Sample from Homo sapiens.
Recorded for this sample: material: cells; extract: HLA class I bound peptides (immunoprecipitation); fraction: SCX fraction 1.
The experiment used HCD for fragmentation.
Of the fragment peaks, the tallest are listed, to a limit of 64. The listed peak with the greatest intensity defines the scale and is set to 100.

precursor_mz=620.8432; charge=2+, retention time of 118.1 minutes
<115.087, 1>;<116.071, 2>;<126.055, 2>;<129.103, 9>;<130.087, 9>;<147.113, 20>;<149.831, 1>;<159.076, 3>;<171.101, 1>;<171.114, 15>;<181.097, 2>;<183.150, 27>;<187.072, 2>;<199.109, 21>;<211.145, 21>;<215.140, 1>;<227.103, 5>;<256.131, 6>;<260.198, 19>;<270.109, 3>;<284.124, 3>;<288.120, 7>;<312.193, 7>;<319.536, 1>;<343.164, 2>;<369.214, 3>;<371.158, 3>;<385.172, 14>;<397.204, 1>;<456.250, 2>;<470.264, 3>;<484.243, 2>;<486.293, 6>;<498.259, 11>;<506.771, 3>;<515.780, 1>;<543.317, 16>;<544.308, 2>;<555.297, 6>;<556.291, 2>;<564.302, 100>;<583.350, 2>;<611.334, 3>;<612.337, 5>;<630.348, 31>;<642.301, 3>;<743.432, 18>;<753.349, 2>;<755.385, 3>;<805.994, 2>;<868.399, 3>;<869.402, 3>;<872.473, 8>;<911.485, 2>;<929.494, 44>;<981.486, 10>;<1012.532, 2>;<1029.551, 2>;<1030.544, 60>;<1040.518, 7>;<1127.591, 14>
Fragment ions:
147.113 y1 +K
260.198 y2 +I
486.293 y4 +PE
543.317 y5 +G
630.348 y6 +S
743.432 y7 +I
872.473 y8 +Q(+0.98)
929.494 y9 +G
1030.544 y10 +T
515.780 y10++
1127.591 y11 +P
564.302 y11++
211.145 b2 +LP
312.193 b3 +T
369.214 b4 +G
498.259 b5 +Q(+0.98)
611.334 b6 +I
981.486 b10
129.103 y1-H2O
130.087 y1-NH3
911.485 y9-H2O
456.250 y9-H2O++
1012.532 y10-H2O
506.771 y10-H2O++
555.297 y11-H2O++
183.150 a2
470.264 a5
583.350 a6
612.337 p-NH3++
159.076 internal-TG
171.114 internal-PT-CO
181.097 internal-PT-H2O
187.072 internal-GQ(+0.98)
199.109 internal-PT
227.103 internal-PE
256.131 internal-PTG
270.109 internal-TGQ(+0.98)-H2O
284.124 internal-GPE
288.120 internal-TGQ(+0.98)
371.158 internal-SGPE
385.172 internal-PTGQ(+0.98)
ID: LPTGQ(+0.98)ISGPEIK - 0.99
Modifications: deamidation on Q5 | Mass error: +0.6 ppm | Matched intensity: 93% | Backbone bonds with an ion: 10 of 11 | From protein: Neuroblast differentiation-associated protein AHNAK (AHNAK, Q09666) | Precursor neutral mass: 1239.672 Da | Residues whose order the peaks leave open: P9-E10